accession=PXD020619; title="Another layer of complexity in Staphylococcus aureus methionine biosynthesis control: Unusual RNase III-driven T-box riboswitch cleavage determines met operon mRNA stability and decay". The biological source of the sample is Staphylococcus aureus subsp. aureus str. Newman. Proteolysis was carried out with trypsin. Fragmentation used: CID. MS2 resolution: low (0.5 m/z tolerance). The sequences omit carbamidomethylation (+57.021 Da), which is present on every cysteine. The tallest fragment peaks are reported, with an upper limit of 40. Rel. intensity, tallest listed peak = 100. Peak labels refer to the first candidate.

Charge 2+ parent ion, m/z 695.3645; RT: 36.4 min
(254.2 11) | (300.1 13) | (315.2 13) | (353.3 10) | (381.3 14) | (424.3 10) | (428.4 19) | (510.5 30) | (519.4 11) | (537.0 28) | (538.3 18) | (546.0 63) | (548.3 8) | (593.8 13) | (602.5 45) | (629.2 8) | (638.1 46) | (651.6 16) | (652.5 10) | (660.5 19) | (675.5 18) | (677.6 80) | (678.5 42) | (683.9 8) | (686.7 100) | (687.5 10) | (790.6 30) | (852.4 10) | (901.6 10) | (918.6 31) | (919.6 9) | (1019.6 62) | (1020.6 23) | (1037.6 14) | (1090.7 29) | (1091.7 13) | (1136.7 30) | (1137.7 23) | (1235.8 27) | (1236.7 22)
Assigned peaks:
254.2  y(2)+ +VK[+8.0142]
424.3  y(4)+ +AV
538.3  y(5)+ +N
675.5  y(6)+ +H
790.6  y(7)+ +D
918.6  y(8)+ +Q
1019.6  y(9)+ +T
510.5  y(9)++
1090.7  y(10)+ +A
546.0  y(10)++
602.5  y(11)++ +L
638.1  y(12)++ +A
300.1  b(3)+ +DAL
852.4  b(8)+
1037.6  b(10)+ +NA
519.4  b(10)++
1136.7  b(11)+ +V
1235.8  b(12)+ +V
901.6  y(8)-NH3+
537.0  y(10)-H2O++
353.3  b(4)-H2O+ or y(3)+
686.7  parent-H2O++
919.6  y(8)+ isotope
1020.6  y(9)+ isotope
1091.7  y(10)+ isotope
1137.7  b(11)+ isotope
1236.7  b(12)+ isotope
Top hit: DALATQDHNAVVK[+8.0142], probability 0.99
Mods: a heavy SILAC label on K13 | Molecular formula: C52[13C]6H96N16[15N]2O21 | Theoretical neutral mass: 1388.7139 Da | Intensity explained: 74% | Bonds covered: 12 of 12 | Precursor neutral mass: 1388.714 Da | Order not fixed by the main ion series: none